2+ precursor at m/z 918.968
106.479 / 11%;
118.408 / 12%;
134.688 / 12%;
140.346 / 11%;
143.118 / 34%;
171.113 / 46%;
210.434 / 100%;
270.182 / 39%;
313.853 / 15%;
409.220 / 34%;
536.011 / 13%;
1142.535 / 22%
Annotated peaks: {"a2": 143.12, "b2": 171.11, "b3": 270.18, "y3": 409.22}
ID: GIVAQNLTNM(ox)QIESFR
How sure: 60%

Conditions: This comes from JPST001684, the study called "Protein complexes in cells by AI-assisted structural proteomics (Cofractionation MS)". Species sampled: Bacillus subtilis subsp. subtilis str. 168. Sample details: strain: 168. Cleaved with trypsin. Acquisition was done on Q Exactive.